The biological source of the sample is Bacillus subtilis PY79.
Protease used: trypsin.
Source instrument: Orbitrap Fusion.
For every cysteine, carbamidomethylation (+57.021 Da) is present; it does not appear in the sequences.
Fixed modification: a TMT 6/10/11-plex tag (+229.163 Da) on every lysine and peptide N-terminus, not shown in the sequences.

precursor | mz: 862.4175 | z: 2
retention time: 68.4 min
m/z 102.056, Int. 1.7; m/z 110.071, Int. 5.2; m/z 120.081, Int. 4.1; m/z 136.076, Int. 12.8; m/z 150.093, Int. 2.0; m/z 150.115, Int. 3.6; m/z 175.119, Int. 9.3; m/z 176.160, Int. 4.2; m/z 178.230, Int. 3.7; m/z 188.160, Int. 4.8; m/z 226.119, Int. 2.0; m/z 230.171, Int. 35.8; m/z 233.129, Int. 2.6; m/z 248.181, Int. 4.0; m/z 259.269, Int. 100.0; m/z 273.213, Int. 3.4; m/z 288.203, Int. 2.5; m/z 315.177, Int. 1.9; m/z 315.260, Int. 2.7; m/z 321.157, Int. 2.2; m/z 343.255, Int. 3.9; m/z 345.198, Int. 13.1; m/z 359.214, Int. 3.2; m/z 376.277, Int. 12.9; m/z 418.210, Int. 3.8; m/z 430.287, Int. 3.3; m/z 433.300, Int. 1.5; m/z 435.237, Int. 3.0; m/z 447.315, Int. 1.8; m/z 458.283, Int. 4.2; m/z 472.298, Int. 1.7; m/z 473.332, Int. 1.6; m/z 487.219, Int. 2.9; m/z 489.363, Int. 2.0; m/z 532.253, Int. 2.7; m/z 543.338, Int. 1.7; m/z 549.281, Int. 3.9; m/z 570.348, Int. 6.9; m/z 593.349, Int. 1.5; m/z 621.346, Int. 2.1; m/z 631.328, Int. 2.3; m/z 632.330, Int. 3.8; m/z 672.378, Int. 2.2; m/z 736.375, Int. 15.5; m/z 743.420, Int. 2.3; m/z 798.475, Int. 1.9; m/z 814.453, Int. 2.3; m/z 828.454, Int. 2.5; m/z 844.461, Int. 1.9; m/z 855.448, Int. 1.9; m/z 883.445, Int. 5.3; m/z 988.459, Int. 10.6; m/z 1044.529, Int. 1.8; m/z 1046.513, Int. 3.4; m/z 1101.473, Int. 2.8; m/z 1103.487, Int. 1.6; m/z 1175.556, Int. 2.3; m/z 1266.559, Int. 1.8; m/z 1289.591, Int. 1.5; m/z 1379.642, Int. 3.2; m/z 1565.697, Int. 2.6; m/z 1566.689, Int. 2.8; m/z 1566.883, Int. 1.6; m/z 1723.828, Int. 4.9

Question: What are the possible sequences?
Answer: DLYDFYENPYR - strong

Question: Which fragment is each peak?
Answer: [(175.119, "y1"), (435.237, "y3"), (549.281, "y4"), (988.459, "y7"), (1103.487, "y8"), (1266.559, "y9"), (1379.642, "y10"), (345.198, "b1"), (458.283, "b2"), (621.346, "b3"), (736.375, "b4"), (883.445, "b5"), (1046.513, "b6"), (1175.556, "b7"), (1289.591, "b8"), (321.157, "y2-NH3"), (418.210, "y3-NH3"), (532.253, "y4-NH3"), (430.287, "a2"), (593.349, "a3"), (855.448, "a5"), (1723.828, "prec"), (102.056, "immonium E"), (120.081, "immonium F"), (136.076, "immonium Y"), (230.171, "intact tag")]

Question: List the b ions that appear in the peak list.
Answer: b1, b2, b3, b4, b5, b6, b7 and b8.